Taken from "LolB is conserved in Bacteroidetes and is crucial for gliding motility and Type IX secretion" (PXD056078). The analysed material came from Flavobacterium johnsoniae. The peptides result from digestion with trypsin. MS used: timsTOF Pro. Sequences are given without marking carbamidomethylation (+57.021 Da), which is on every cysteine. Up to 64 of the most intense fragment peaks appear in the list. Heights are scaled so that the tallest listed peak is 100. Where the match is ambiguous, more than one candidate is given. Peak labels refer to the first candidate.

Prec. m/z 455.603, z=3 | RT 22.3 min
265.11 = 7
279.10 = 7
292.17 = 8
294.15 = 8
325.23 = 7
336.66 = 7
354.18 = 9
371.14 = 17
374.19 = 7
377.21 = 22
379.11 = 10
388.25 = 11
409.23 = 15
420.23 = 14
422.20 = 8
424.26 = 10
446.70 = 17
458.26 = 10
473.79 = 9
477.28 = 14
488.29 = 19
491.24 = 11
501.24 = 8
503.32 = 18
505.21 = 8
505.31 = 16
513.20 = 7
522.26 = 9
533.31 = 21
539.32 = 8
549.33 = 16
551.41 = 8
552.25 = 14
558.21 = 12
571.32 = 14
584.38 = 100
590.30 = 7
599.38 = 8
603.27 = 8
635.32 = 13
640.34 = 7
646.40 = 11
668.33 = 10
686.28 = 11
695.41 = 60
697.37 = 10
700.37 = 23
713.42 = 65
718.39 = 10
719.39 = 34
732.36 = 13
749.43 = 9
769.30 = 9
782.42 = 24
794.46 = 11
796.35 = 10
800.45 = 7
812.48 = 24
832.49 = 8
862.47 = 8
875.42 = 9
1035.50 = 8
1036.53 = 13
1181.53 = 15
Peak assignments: y4 at 503.32, y6 +SE at 719.39, b2 +KY at 292.17, b4 +AG at 420.23, b5 +I at 533.31, b6 +I at 646.40, b8 +SE at 862.47
Assignment: KYAGIISEVEKK
Posterior probability: 90%
Next best: none in contention
PTMs: none | Matched intensity: 12% | Backbone bonds with an ion: 5 of 11 | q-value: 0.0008 | Observed mass: 1363.787 Da | Stretches of unproven order: K1-Y2, A3-G4, S7-E8, V9-K12